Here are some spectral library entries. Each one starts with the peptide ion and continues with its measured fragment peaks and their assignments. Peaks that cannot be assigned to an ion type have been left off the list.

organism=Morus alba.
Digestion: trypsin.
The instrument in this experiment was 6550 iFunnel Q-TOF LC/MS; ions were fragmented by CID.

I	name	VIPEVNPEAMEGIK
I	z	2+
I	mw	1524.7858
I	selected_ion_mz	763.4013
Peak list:
70.064 ; intensité 11 "P immonium"
72.080 ; intensité 16 "V immonium"
86.094 ; intensité 26 "L/I immonium"
147.111 ; intensité 5 "y1"
185.162 ; intensité 29 "a2"
213.157 ; intensité 17 "b2"
446.257 ; intensité 6 "y4"
652.366 ; intensité 7 "b6"
657.327 ; intensité 100 "y12²⁺"
874.434 ; intensité 7 "y8"
988.477 ; intensité 7 "y9"
1087.542 ; intensité 7 "y10"
1216.571 ; intensité 4 "y11"
1313.628 ; intensité 11 "y12"
Est. probability: 99%